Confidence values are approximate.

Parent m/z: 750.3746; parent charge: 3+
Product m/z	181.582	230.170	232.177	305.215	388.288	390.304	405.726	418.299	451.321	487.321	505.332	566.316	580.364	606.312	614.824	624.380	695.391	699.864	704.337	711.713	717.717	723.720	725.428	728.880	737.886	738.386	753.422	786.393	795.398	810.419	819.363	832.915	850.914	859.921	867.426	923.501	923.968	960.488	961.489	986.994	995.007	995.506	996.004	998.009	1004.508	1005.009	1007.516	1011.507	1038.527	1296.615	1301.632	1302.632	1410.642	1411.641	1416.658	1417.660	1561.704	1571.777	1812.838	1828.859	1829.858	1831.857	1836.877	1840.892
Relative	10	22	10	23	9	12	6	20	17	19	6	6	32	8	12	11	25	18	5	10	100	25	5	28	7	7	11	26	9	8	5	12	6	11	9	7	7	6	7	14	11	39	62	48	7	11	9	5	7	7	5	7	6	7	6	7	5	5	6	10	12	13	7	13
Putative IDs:
  (+304.21)-LS(+79.97)HEGFRDIDDEK(+304.21) | 99%
Modifications: a TMTpro tag on the N-terminus, phosphorylation on S2 and a TMTpro tag on K13
Elemental formula: C82[13C]14H152N21[15N]4O34P
Explained intensity: 46%
Protein match: 26S protease regulatory subunit 6A, putative (PF3D7_1130400, Q8II60)
Organism: Plasmodium falciparum
Measured neutral mass: 2248.102 Da
Residues the ladder does not order: H3-E4, G5-R7
What each peak is: 305.215 intact tag; 390.304 a1; 405.726 b5-H3PO4++; 418.299 b1; 451.321 y1; 487.321 b2-H3PO4; 580.364 y2; 614.824 b8-H3PO4++; 624.380 b3-H3PO4; 695.391 y3; 699.864 y9++; 717.717 prec-H3PO4+++; 728.880 b10-H3PO4++; 753.422 b4-H3PO4; 786.393 b11-H3PO4++; 810.419 y4; 832.915 y11++; 850.914 b12-H3PO4++; 867.426 y12-H3PO4++; 923.501 y5; 1038.527 y6; 1571.777 b11-H3PO4

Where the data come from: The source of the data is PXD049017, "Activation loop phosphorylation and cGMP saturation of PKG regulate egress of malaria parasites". The sample under study is from Plasmodium falciparum 3D7. Conditions of this sample: strain: 3D7; material: schizonts; treatment: compound 2 for 2 h then washout for 15 min; extract: phosphopeptides (SMOAC TiO2 and Fe-NTA), high pH reversed-phase fraction; tmt mix: PKG-GFP control, pkg T695A and pkg T695E lines (rapamycin treated), 3 biological x 2 technical replicates; fraction: 4. Enzyme used for proteolysis: trypsin. Fragment spectra were generated by HCD and measured on Orbitrap Eclipse.